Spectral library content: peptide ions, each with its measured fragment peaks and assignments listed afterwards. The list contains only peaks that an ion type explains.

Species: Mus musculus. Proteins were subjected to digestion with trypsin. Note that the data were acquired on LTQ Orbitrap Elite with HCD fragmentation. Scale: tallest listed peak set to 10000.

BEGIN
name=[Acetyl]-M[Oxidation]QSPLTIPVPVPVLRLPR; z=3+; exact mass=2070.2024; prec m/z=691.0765
190.054 , 10000 "b(1)"
312.193 , 6245 "internal PLT"
294.182 , 6021 "internal PVP"
523.846 , 5303 "y(9)^2"
622.410 , 4292 "y(11)^2 M+1"
1046.686 , 4282 "y(9)"
1243.812 , 4233 "y(11) M+1"
1242.809 , 4160 "y(11)"
101.071 , 3877 "imm. Q"
621.908 , 3723 "y(11)^2"
850.565 , 3291 "y(7)"
1226.784 , 2727 "y(11)-17 M+1"
833.538 , 2705 "y(7)-17"
1029.661 , 2683 "y(9)-17"
1225.784 , 2651 "y(11)-17"
425.786 , 2177 "y(7)^2"
318.113 , 1708 "b(2)"
405.145 , 1141 "b(3)"
254.114 , 1127 "b(2)-64"
272.172 , 1067 "y(2)"
175.119 , 1041 "y(1)"
417.272 , 978 "y(7)-17^2"
280.166 , 969 "internal SPL-18"
162.059 , 897 "a(1)"
393.250 , 873 "internal PVPV"
298.177 , 867 "internal SPL"
573.881 , 803 "y(10)^2 M+1"
341.146 , 740 "b(3)-64"
573.382 , 731 "y(10)^2"
407.266 , 728 "internal IPVP"
310.214 , 704 "internal IPV"
END
Posterior probability: 0.99

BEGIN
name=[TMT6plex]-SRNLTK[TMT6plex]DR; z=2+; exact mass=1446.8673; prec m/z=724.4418
715.931 , 10000 "precursor-17^2"
175.119 , 6108 "y(1)"
637.384 , 3235 "b(7)^2"
715.435 , 3042 "precursor-18^2"
230.171 , 2834 "tag ion"
628.872 , 1050 "b(7)-17^2"
473.304 , 803 "b(2)"
975.579 , 544 "y(6)"
112.087 , 526 "imm. R-17"
958.557 , 526 "y(6)-17"
317.203 , 399 "b(1)"
587.350 , 348 "b(3)"
559.356 , 322 "a(3)"
273.120 , 314 "y(2)-17"
158.093 , 299 "y(1)-17"
801.477 , 298 "b(5)"
570.320 , 288 "b(3)-17"
861.539 , 284 "y(5)"
END
Posterior probability: 0.98

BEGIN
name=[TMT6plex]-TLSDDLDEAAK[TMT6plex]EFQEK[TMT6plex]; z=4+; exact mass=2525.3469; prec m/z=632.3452
230.171 , 10000 "tag ion"
761.388 , 6585 "b(5)"
376.275 , 3717 "y(1)"
120.081 , 3435 "imm. F"
989.504 , 1789 "b(7)"
102.055 , 1596 "imm. E"
505.318 , 1585 "y(2)"
646.366 , 1504 "b(4)"
704.920 , 1282 "y(8)^2"
444.307 , 1261 "b(2)"
873.969 , 1229 "b(12)^2"
531.337 , 1169 "b(3)"
669.405 , 1114 "y(7)^2"
101.072 , 939 "imm. Q"
780.446 , 928 "y(4)"
331.221 , 893 "b(1)"
826.959 , 866 "y(10)^2"
500.343 , 848 "internal AAK[TMT6plex]"
769.423 , 770 "y(9)^2"
616.352 , 754 "y(3)-17"
487.312 , 752 "y(2)-18"
END
Posterior probability: 0.99